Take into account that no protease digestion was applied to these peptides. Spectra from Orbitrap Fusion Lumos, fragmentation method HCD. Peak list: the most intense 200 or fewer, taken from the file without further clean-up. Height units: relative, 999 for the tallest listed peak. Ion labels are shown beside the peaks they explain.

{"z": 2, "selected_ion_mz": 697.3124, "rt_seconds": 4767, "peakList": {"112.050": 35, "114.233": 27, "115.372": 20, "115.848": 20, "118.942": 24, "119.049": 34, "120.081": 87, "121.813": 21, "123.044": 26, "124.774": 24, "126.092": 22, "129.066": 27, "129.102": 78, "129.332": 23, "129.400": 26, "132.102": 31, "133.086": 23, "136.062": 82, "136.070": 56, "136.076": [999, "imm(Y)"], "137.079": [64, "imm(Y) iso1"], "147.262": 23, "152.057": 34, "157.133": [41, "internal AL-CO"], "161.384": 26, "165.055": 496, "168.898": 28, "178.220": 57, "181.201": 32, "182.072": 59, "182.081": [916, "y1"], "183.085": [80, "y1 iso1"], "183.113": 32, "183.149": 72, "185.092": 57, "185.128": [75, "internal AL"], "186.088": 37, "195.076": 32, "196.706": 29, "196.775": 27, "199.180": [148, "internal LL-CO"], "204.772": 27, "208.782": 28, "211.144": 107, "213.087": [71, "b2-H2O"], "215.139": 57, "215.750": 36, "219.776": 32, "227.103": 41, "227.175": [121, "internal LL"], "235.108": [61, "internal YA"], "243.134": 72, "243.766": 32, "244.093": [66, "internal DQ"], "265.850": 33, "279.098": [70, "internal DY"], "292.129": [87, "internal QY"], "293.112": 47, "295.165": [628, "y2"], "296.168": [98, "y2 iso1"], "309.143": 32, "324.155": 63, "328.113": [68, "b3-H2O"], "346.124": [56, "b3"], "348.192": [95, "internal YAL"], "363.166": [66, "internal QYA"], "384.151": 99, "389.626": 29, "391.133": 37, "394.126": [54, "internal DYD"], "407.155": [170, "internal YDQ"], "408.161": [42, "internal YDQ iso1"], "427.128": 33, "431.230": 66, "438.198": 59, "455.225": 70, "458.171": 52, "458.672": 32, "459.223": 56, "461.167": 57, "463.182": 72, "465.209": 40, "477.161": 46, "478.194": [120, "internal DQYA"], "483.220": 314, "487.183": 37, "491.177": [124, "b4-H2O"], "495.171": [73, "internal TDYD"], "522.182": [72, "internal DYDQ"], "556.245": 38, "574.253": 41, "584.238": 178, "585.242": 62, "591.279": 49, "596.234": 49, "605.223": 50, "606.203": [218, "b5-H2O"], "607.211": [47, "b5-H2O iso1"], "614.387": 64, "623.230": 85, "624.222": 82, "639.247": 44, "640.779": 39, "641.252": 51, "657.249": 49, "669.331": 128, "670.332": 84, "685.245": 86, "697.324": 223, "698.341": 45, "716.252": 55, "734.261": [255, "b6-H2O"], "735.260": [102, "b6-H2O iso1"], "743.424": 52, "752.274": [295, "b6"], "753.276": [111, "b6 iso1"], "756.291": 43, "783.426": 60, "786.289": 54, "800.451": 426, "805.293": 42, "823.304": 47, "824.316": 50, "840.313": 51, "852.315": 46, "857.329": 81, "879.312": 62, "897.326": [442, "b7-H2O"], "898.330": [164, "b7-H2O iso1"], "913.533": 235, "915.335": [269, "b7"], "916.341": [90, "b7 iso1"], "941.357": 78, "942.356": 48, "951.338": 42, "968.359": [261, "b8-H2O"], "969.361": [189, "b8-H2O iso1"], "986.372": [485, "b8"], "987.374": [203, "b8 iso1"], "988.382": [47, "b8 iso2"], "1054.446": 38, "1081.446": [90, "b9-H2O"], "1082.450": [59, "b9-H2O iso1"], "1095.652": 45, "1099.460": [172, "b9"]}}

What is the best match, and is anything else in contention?
ETDYDQYALLY
Estimated probability: 99%

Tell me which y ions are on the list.
y1 and y2.

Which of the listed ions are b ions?
b3, b6, b7, b8 and b9.

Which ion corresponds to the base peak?
The m/z 136.076 peak is imm(Y), meaning the immonium ion of tyrosine.

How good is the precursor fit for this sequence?
The calculated m/z is 697.3115, so the error is +1.2 ppm.